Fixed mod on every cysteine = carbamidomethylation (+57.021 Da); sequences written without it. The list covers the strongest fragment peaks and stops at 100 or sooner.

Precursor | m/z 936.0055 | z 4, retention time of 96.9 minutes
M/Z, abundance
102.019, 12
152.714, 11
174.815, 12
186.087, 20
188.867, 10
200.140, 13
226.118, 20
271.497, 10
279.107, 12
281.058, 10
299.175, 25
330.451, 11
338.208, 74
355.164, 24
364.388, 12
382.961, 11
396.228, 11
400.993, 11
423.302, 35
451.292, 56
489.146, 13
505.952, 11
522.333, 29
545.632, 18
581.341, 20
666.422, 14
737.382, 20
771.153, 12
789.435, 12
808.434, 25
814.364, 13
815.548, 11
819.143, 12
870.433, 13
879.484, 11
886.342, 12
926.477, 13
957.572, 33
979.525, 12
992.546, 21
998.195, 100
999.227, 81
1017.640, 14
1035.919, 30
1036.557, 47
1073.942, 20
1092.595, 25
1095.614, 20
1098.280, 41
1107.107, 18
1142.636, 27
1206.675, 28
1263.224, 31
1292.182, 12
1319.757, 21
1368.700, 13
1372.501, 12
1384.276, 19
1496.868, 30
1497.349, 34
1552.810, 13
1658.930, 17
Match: [-17.0265]-QLLLANLPQELLQAYGKDYIEHLHGQFLHSLR
Probability correct: 60%
Not ruled out: none
Neutral mass: 3739.993 Da
Peak assignments: 737.382 is y12 2+ | 998.195 is y25 3+ | 338.208 is b3 | 451.292 is b4 | 522.333 is b5 | 299.175 is int(LAN) | 355.164 is int(PQE) | 396.228 is int(ANLP)

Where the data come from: The specimen is from Homo sapiens. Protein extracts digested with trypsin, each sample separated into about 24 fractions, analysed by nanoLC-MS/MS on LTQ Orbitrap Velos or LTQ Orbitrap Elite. The proteins were cleaved with trypsin. Fragmentation: HCD.